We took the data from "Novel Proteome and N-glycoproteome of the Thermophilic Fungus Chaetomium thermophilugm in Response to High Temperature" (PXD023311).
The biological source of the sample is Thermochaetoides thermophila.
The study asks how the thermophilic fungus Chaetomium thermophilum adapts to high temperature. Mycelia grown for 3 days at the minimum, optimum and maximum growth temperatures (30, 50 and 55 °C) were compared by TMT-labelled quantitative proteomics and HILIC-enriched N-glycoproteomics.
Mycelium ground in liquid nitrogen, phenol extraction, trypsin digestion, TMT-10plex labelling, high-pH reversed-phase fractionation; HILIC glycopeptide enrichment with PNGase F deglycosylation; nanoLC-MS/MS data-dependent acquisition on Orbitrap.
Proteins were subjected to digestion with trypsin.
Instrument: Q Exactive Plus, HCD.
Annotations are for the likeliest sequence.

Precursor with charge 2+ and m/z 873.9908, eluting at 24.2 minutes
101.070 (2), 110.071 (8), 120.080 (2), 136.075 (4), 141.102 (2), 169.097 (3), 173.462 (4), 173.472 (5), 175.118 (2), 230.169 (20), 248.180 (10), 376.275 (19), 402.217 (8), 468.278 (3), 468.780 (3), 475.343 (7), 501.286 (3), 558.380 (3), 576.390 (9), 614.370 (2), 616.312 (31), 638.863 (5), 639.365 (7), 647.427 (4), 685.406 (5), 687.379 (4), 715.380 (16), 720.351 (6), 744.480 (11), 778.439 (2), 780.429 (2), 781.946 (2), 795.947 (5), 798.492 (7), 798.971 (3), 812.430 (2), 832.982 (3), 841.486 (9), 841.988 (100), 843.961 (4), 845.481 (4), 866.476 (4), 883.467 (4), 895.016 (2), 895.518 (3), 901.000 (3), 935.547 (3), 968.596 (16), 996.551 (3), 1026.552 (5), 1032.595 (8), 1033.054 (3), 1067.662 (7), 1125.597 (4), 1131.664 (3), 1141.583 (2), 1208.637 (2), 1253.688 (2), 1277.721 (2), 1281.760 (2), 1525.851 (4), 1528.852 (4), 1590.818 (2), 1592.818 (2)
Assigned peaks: parent-CH4SO++ = 841.988, b4+ = 616.312, tag ion = 230.169, y1+ = 376.275, b5+ = 715.380, y7-CH4SO+ = 968.596, y7+ = 1032.595, b2+ = 402.217, y2+ = 475.343, y8-CH4SO+ = 1067.662, b9+ = 1125.597, b7+ = 883.467, b3+ = 501.286, y8+ = 1131.664, y6++ iso1 = 468.780, y6++ = 468.278, y3-CH4SO+ = 558.380, b8+ = 996.551, y6+ = 935.547, y10-CH4SO+ = 1281.760, b6+ = 812.430, b10-CH4SO+ = 1208.637
Proposed sequence: (tmt)-GDVDVPALEM(ox)VK(tmt), 99%
Modifications: a TMT 6/10/11-plex tag on the N-terminus, oxidation on M10 and a TMT 6/10/11-plex tag on K12
Calculated monoisotopic mass: 1745.9639 Da
Bonds covered: 10 of 11
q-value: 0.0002
Organism: Chaetomium thermophilum
Precursor neutral mass: 1745.967 Da
Order not shown by the fragments: G1-D2